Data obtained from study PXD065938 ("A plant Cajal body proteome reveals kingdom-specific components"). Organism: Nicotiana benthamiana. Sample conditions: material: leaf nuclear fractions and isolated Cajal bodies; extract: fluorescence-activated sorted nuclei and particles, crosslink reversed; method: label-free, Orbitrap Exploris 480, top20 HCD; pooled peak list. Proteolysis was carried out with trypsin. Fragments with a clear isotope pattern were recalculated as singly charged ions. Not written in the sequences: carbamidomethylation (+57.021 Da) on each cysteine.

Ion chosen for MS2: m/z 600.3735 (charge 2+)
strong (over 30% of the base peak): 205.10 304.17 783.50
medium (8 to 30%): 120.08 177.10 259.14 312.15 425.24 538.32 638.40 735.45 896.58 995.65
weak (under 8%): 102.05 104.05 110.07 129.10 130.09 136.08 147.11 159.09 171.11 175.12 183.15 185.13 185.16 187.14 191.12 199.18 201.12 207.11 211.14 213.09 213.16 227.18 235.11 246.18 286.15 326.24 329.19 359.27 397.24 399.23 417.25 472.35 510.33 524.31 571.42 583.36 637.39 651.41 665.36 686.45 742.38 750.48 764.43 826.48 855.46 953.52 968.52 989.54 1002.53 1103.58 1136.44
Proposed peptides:
1) GFVLPDVILVK [confident, 99%]
Mods: none | Formula: C59H98N12O14 | Calculated mass: 1198.7325 Da | Matched intensity: 74% | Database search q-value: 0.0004
Fragment annotation:
147.11  y1
246.18  y2
359.27  y3
472.35  y4
571.42  y5
686.45  y6
783.50  y7
896.58  y8
995.65  y9
205.10  b2
304.17  b3
417.25  b4
129.10  y1-H2O
130.09  y1-NH3
286.15  b3-H2O
177.10  a2
183.15  int(LP-CO)
185.16  int(VL-CO)
199.18  int(IL-CO)
211.14  int(LP)
213.09  int(PD)
213.16  int(VL)
227.18  int(IL)
312.15  int(PDV)
326.24  int(VIL)
425.24  int(VLPD)
538.32  int(PDVIL)
637.39  int(PDVILV)
120.08  Imm-F